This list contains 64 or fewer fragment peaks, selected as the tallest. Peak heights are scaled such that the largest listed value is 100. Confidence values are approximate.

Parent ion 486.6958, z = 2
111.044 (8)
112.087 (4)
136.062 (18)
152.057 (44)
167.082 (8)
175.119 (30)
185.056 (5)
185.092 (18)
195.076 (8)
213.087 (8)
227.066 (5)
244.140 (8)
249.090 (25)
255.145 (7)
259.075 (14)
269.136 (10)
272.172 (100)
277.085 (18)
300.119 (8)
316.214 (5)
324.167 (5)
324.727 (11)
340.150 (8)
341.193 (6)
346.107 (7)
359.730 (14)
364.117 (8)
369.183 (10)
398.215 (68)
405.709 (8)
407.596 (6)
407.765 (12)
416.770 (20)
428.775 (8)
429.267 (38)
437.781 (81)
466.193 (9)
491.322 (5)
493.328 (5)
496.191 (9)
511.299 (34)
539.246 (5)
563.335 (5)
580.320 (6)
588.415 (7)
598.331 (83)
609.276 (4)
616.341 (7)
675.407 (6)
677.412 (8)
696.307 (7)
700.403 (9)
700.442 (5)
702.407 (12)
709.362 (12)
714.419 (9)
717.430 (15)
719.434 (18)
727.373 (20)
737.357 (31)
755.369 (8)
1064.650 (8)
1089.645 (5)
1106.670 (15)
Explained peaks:
175.119: y1 +R
496.191: y4 +PGS[+79.9663]
609.276: y5 +L
696.307: y6 +S
277.085: b2 +[+42.0106]-M[+15.9949]S
364.117: b3 +S
244.140: y2-H3PO4
398.215: y4-H3PO4
511.299: y5-H3PO4
598.331: y6-H3PO4
213.087: b2-CH4SO
259.075: b2-H2O
300.119: b3-CH4SO
346.107: b3-H2O
249.090: a2
112.087: imm. R-NH3
Putative IDs:
1) [+42.0106]-M[+15.9949]SSLPGS[+79.9663]R (confident)
Molecular formula: C35H62N11O17PS; Intensity explained: 33%; Species: Mus musculus; Precursor neutral mass: 971.377 Da; Stretches of unproven order: M1-S2, P5-S7

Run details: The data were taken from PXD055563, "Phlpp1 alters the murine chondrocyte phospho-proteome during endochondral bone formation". Sample source (organism): Mus musculus. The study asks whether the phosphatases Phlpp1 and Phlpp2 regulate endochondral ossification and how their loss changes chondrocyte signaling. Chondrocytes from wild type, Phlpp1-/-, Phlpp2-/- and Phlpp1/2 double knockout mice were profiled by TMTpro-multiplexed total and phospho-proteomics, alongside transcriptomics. Conditions of this sample: material: chondrocytes; extract: phosphopeptide enriched (Fe-NTA); fraction: 06. Protein digestion was performed with trypsin. The experiment used Orbitrap Fusion Lumos as its mass spectrometer.